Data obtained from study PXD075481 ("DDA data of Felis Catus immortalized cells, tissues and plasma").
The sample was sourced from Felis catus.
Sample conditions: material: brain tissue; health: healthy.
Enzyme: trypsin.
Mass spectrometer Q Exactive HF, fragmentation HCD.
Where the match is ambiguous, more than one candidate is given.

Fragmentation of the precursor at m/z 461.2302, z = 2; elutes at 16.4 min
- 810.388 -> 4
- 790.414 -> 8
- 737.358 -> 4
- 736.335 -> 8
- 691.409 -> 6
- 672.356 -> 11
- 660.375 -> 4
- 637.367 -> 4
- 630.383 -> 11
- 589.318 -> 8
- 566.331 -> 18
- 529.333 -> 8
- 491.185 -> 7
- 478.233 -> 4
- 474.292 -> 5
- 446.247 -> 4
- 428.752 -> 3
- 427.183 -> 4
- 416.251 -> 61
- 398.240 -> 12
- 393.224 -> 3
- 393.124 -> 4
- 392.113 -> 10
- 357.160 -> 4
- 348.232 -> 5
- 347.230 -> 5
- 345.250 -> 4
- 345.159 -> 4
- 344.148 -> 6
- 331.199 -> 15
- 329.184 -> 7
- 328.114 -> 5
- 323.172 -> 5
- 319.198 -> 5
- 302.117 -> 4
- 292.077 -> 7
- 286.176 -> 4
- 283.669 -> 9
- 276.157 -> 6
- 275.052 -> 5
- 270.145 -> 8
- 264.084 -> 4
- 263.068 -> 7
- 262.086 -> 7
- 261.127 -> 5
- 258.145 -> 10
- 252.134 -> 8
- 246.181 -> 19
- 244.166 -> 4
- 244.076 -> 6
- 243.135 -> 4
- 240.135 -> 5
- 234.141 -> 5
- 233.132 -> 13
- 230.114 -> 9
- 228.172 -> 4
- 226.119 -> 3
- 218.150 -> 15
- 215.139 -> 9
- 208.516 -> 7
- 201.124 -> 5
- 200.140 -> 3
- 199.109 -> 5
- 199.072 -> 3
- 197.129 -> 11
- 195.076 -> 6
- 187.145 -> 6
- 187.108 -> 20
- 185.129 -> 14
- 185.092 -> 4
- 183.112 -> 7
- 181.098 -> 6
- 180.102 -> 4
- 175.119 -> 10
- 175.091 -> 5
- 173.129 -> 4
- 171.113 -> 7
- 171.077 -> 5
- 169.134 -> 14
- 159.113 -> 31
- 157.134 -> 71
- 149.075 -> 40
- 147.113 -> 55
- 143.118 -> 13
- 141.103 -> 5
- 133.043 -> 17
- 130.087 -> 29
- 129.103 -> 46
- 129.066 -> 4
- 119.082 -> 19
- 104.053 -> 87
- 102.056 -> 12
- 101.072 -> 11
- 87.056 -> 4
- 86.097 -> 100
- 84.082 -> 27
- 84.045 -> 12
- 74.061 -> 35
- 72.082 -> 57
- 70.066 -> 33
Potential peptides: {"MC(cam)TLPTAK": "99%"}
Mods: carbamidomethylation on C2
Formula: C38H68N10O12S2
Precursor error: -0.1 ppm
Bonds covered: 7 of 7
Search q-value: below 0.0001
Observed mass: 920.446 Da
Order not fixed by the main ion series: none
Marked peaks: 70.066 [imm P] | 74.061 [imm T] | 84.082 [imm K-NH3] | 86.097 [imm L/I] | 104.053 [imm M] | 129.103 [y1-H2O] | 130.087 [y1-NH3] | 133.043 [imm C(cam)] | 147.113 [y1] | 200.140 [y2-H2O] | 201.124 [y2-NH3] | 218.150 [y2] | 252.134 [internal PTA-H2O] | 264.084 [a2] | 270.145 [internal PTA] | 292.077 [b2] | 319.198 [y3] | 393.124 [b3] | 398.240 [y4-H2O] | 416.251 [y4] | 529.333 [y5] | 630.383 [y6] | 790.414 [y7]